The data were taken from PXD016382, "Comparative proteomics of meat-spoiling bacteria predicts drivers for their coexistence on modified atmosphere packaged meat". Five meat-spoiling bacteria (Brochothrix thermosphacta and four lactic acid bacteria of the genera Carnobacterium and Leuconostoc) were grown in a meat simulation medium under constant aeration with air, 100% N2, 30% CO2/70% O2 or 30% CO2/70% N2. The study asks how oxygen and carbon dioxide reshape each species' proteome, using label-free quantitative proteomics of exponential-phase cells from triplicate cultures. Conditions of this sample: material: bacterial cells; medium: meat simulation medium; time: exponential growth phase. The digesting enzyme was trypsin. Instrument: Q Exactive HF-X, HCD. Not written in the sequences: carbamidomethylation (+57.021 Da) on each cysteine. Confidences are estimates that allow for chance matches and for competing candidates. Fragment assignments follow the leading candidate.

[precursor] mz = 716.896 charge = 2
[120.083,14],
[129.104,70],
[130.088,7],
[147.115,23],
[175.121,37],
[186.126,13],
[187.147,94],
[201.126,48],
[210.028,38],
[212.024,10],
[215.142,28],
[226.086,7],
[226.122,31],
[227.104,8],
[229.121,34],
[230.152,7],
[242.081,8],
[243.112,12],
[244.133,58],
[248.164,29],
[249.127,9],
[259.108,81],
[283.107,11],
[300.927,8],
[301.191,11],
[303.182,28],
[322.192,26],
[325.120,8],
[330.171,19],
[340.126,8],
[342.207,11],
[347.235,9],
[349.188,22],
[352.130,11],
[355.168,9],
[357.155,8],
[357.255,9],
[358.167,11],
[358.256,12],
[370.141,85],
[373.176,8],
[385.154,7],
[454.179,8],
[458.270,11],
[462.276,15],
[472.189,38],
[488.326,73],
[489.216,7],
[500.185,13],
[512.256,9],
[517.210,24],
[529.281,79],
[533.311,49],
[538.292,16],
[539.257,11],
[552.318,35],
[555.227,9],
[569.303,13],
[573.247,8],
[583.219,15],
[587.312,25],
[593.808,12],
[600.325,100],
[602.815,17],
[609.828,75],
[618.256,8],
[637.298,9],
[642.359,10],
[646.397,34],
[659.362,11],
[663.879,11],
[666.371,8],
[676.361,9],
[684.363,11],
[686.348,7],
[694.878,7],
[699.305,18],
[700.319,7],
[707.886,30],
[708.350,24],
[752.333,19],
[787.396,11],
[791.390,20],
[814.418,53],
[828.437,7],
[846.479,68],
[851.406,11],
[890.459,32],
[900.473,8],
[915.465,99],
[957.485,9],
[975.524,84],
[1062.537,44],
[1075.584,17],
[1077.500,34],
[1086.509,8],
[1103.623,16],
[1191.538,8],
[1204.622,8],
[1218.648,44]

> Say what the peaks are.
y1 (175.12); a2 (187.15); b2 (215.14); b3 (330.17); y3 (349.19); DKE-H2O internal (355.17); DKE internal (373.18); b4 (458.27); y4 (462.28); y5 (533.31); y10++ (552.32); b5-H2O (569.30); b5 (587.31); y11++ (609.83); y6 (646.40); y12++ (666.37); parent-H2O++ (707.89); b7 (787.40); y8 (846.48); b8 (900.47); y9 (975.52); y10 (1103.62); y11 (1218.65)

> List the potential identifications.
TIDKEEAIALSSR - confident
Looks chimeric with: DLEGKVDAEEVTK, charge 2, m/z 716.87; its peaks: y1 (147.12); b2 (229.12); y2 (248.16); y3 (347.24); b3 (358.17); b6 (642.36); y6 (676.36); y7 (791.39); y8 (890.46); y10 (1075.58); b10 (1086.51); y11 (1204.62)